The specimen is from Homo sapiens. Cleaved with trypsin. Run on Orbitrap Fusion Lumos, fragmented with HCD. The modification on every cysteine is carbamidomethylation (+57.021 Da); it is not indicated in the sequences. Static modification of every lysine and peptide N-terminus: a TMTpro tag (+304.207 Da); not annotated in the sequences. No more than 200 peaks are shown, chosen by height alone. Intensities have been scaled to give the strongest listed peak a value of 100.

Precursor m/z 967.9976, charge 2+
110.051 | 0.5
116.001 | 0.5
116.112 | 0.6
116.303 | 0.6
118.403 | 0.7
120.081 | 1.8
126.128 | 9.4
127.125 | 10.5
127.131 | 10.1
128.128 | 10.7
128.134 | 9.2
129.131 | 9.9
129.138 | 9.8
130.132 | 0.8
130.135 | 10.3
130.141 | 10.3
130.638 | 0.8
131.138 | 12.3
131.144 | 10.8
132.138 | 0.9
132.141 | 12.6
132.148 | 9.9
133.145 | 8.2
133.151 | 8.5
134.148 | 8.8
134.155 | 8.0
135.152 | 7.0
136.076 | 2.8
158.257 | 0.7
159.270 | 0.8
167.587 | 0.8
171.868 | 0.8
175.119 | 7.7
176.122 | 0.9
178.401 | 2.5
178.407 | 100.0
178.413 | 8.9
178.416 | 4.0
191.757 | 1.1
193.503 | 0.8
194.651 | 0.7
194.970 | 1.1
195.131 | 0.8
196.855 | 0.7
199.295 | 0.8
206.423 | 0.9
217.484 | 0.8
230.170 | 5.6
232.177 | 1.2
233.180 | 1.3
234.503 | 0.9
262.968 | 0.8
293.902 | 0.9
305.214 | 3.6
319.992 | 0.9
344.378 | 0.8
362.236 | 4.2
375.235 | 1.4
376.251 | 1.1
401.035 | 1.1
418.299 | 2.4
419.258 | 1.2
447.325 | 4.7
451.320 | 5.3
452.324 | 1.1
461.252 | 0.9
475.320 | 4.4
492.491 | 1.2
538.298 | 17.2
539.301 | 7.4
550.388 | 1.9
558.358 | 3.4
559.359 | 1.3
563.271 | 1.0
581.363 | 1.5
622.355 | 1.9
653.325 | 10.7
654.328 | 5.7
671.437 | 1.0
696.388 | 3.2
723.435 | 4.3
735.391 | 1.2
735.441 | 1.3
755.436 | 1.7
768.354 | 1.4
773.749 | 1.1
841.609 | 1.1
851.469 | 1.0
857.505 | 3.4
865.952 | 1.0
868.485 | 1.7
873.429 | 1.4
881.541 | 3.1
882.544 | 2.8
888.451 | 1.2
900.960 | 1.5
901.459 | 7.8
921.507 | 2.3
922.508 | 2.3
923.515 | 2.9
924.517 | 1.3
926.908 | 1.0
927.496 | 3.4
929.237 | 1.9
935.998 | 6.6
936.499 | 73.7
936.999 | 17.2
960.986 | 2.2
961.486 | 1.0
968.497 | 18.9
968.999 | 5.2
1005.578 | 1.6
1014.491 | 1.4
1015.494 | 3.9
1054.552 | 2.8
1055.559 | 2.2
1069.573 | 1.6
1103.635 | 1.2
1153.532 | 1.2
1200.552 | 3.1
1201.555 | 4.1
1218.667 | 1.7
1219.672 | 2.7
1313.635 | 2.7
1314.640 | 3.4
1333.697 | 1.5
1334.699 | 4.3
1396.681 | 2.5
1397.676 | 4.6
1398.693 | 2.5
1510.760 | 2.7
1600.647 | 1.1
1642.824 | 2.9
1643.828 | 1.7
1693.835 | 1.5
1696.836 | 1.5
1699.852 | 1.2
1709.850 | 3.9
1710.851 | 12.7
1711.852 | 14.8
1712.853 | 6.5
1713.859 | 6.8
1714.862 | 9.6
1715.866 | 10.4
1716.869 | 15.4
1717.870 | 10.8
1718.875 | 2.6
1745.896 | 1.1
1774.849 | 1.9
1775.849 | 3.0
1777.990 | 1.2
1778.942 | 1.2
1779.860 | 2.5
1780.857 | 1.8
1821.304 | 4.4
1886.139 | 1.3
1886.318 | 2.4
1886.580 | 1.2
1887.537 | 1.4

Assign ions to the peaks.
175.119 = y1; 375.235 = y3; 538.298 = y4; 653.325 = y5; 768.354 = y6; 1014.491 = y8; 1200.552 = y10; 1313.635 = y11; 362.236 = b1; 475.320 = b2; 622.355 = b3; 735.441 = b4; 921.507 = b6; 1396.681 = y12-CH4SO; 558.358 = b3-CH4SO; 671.437 = b4-CH4SO; 857.505 = b6-CH4SO; 1103.635 = b8-CH4SO; 1218.667 = b9-CH4SO; 1333.697 = b10-CH4SO; 447.325 = a2; 935.998 = p-CH4SO²⁺; 120.081 = immonium F; 136.076 = immonium Y; 305.214 = cleaved tag; 126.128 = reporter ion; 127.125 = reporter ion; 127.131 = reporter ion; 128.128 = reporter ion; 128.134 = reporter ion; 129.131 = reporter ion; 129.138 = reporter ion; 130.132 = reporter ion; 130.135 = reporter ion; 130.141 = reporter ion; 131.138 = reporter ion; 131.144 = reporter ion; 132.138 = reporter ion; 132.141 = reporter ion; 132.148 = reporter ion; 133.145 = reporter ion; 133.151 = reporter ion; 134.148 = reporter ion; 134.155 = reporter ion; 135.152 = reporter ion; 176.122 = y1 iso1; 539.301 = y4 iso1; 559.359 = b3-CH4SO iso1; 654.328 = y5 iso1; 922.508 = b6 iso1; 1201.555 = y10 iso1; 1314.640 = y11 iso1

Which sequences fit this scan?
#1 GLM[Oxidation]LGEFVDDYTVR (confidence 99%)

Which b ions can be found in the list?
b1, b2, b3, b4 and b6.

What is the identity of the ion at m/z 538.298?
Assignment for m/z 538.298: y4, i.e. the last 4 residues (YTVR), charge 1+.

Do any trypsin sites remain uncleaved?
None were missed.

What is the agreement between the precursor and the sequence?
We calculate m/z 967.9963, so the error is +1.4 ppm.